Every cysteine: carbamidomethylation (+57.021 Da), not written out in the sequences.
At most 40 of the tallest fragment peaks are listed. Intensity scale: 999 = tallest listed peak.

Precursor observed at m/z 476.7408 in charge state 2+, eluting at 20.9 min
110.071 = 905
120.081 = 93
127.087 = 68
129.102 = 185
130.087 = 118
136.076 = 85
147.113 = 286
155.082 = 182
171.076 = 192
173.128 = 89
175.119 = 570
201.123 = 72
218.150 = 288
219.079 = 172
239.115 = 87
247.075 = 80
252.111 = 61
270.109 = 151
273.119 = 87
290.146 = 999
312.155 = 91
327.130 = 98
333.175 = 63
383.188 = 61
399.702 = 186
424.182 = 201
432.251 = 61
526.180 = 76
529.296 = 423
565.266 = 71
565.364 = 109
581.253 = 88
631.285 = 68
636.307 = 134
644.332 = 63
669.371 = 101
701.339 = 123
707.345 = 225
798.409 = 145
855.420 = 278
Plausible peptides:
* PGPGDPVDAK [confident]
Molecular formula: C41H65N11O15
Calculated monoisotopic mass: 951.4662 Da
Mass error: +0.9 ppm
Explained intensity: 43%
Cleavages seen: 9 of 9
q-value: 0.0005
Source protein: Cytochrome c oxidase assembly factor 3 homolog, mitochondrial (COA3, Q3T0E3)
Observed mass: 951.467 Da
Peptide ends: one end was not made by the enzyme
Residues the ladder does not order: none
Peak identities: 127.09 -> a2 | 129.10 -> y1-H2O | 130.09 -> y1-NH3 | 147.11 -> y1 | 155.08 -> b2 | 201.12 -> y2-NH3 | 218.15 -> y2 | 270.11 -> int(PGD) | 312.16 -> int(DPV) | 327.13 -> int(GPGD) | 333.18 -> y3 | 399.70 -> y8^2 | 424.18 -> b5 | 432.25 -> y4 | 529.30 -> y5 | 581.25 -> int(PGDPVD) | 644.33 -> y6 | 701.34 -> y7 | 798.41 -> y8 | 855.42 -> y9

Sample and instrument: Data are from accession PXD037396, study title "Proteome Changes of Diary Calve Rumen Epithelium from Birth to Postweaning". The sample originates from Bos taurus. Conditions of this sample: strain: Holstein; material: rumen epithelium. Digestion was done with trypsin. Mass spectrometer Q Exactive HF, fragmentation HCD.